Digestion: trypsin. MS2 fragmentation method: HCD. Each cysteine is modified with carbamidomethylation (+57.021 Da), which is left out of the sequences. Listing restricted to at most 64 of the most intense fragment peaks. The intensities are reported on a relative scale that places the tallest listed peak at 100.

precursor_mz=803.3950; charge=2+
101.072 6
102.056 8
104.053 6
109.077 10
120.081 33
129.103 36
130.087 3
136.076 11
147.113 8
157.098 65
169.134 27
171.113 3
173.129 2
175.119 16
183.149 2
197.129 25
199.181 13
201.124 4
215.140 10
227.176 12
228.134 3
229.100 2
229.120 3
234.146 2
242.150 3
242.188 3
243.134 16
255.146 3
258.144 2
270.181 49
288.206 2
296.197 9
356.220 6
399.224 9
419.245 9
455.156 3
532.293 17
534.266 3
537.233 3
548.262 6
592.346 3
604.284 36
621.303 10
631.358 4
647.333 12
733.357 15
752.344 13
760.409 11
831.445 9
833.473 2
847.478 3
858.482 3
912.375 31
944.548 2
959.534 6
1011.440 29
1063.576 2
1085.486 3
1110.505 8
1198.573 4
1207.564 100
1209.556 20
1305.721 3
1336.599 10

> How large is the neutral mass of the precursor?
Take the m/z, subtract 1.00728, multiply what remains by 2, and you get 1604.775 Da.

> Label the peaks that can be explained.
175.119 is y1 | 288.206 is y2 | 419.245 is y3 | 534.266 is y4 | 621.303 is y5 | 752.344 is y6 | 912.375 is y7 | 1011.440 is y8 | 1110.505 is y9 | 1207.564 is y10 | 604.284 is y10^2 | 1336.599 is y11 | 157.098 is b1 | 270.181 is b2 | 399.224 is b3 | 129.103 is a1 | 242.188 is a2 | 169.134 is int PV-CO | 197.129 is int PV | 215.140 is int LE-CO | 243.134 is int LE | 296.197 is int PVV | 102.056 is imm. E | 104.053 is imm. M

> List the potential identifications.
1. [Carbamyl]-LLEPVVCMSDMLR (very strong, 99%)

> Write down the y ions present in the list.
y1, y2, y3, y4, y5, y6, y7, y8, y9, y10 and y11.